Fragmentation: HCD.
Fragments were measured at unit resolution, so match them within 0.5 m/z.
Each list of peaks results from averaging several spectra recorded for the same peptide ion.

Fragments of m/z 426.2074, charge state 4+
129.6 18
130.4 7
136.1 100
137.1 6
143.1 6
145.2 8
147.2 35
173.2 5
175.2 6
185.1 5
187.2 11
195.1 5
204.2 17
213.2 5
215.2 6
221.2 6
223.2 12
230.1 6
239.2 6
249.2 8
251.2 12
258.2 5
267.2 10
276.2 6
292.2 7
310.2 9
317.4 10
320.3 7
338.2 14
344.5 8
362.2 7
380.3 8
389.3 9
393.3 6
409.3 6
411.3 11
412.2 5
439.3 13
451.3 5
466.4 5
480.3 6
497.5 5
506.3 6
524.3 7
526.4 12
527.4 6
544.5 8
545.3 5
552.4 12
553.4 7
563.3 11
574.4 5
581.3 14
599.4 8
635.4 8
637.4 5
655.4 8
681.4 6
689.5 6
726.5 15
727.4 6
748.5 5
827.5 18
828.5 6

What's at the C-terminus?
Lysine (K).

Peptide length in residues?
Number of residues: 15.

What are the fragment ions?
147.2 y1 | 276.2 y2 | 389.3 y3 | 526.4 y4 | 655.4 y5 | 726.5 y6 | 827.5 y7 | 221.2 b2 | 574.4 b5 | 524.3 b10^2+ | 258.2 y2-H2O | 637.4 y5-H2O | 136.1 immonium Y | 727.4 y6 isotope | 828.5 y7 isotope

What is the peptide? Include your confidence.
YGDHTSTITAEHIEK
Confidence: 99%

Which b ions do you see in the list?
b2, b5 and b10.

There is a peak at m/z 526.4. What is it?
m/z 526.4 is y4: the last 4 residues (HIEK), charge 1+.

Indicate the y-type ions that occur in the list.
y1, y2, y3, y4, y5, y6 and y7.

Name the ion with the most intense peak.
The ion observed at m/z 136.1 is immonium Y. It represents the immonium ion of tyrosine.